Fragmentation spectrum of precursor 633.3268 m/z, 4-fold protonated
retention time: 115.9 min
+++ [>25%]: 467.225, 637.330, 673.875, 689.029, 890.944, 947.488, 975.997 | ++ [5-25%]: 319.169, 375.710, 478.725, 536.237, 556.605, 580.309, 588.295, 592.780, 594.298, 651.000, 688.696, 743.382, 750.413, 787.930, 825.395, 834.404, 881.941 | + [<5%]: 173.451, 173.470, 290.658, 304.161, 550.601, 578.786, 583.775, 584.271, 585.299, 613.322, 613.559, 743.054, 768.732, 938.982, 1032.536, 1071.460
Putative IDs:
  NLRGVDDGEDIPRETLIGIYER, probability 90%
Chemical formula: C108H176N32O38; Mass error: -1.7 ppm; Cleavages seen: 9 of 21; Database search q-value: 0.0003; Protein's organism: Mus musculus; Order not fixed by the main ion series: N1-E9, P12-T15, E21-R22
Fragment assignments: b16++ at 890.944, y5 at 637.330, y3 at 467.225, b17++ at 947.488, b19+++ isotope at 689.029, b18++ at 975.997, y11++ at 673.875, b18+++ at 651.000, y6++ at 375.710, y4 at 580.309, b19+++ at 688.696, b11++ at 592.780, y6 at 750.413, y5++ at 319.169, y13++ at 787.930, b15++ at 834.404, b16+++ at 594.298, b9++ at 478.725, b15-H2O++ at 825.395, b15+++ at 556.605, b16-H2O++ at 881.941, b20+++ isotope at 743.382, b10++ at 536.237, y2 at 304.161, b11-NH3++ at 584.271, b20+++ at 743.054, y4++ at 290.658, b10 at 1071.460, b11-H2O++ at 583.775, b19++ at 1032.536

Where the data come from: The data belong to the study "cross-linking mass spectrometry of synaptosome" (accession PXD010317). organism=Mus musculus. Sample details: run type: fraction series; strain: C57BL/6; material: hippocampus; extract: synaptosome fraction; treatment: DSSO cross-linking; fraction: SCX fraction 18. The peptides come from proteins digested with trypsin. Instrument used: LTQ Orbitrap Elite. Fragmentation used: CID.